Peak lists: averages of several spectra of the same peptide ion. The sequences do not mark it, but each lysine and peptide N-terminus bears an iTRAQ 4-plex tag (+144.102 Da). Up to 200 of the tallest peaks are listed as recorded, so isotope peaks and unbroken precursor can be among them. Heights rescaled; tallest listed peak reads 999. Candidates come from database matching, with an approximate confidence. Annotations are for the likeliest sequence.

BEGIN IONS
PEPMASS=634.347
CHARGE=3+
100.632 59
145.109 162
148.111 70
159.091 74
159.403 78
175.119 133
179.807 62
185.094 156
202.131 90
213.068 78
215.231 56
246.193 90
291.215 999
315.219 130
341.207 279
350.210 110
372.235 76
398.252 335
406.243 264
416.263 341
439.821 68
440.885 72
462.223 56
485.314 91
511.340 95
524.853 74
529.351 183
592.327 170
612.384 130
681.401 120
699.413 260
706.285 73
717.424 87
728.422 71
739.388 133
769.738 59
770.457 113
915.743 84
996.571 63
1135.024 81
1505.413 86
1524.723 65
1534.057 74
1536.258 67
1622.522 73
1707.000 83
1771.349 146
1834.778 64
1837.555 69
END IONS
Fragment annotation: cleaved tag (145.109); imm W (159.091); b1 (202.131); y1 (291.215); b2 (315.219); b3-H2O (398.252); y2 (406.243); b3 (416.263); b4-H2O (511.340); b4 (529.351); y3 (592.327); b5-H2O (612.384); b6-H2O (699.413); b6 (717.424); y4 (739.388); b7-H2O (770.457)
Match: GITITSAATTTFWDK [0.99]
Mods: only the fixed ones
Formula: C81[13C]6H137N19[15N]2O26
Intensity explained: 55%
Protein match: Elongation factor G, chloroplastic (CPEFG, Q9SI75)
Position in protein: 146-160

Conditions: Sample species: Arabidopsis thaliana. The experiment used HCD for fragmentation.